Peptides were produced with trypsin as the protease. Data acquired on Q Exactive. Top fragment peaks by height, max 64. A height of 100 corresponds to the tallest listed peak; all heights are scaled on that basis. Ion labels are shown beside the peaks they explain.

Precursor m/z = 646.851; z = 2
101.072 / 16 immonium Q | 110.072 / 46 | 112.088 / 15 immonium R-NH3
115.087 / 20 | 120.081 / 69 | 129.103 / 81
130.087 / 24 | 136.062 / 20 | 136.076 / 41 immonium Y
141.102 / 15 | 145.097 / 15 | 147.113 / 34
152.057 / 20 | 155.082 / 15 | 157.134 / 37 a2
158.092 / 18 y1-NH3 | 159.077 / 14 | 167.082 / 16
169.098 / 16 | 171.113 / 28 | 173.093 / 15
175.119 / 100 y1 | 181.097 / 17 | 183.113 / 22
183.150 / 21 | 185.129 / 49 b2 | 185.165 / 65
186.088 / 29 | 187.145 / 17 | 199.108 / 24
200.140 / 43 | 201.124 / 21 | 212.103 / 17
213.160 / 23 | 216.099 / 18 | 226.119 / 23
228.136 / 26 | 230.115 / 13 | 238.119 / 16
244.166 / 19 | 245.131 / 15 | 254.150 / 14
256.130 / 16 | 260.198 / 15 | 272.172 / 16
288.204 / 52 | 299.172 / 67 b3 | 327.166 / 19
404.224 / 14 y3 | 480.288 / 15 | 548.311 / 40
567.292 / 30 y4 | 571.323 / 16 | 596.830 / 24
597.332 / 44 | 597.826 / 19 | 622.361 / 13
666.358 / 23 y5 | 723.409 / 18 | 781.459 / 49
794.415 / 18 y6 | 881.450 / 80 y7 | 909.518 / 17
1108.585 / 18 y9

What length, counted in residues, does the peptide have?
Its length is 11 residues.

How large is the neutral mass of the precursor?
It is 1291.687 Da, since (m/z − 1.00728) × 2 gives that value.

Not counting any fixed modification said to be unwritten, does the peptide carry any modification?
The answer is no.

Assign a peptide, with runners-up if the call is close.
IANISQVYTQR, probability 99%

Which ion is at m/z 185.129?
m/z 185.129 represents b2, namely the first 2 residues (IA), charge 1+.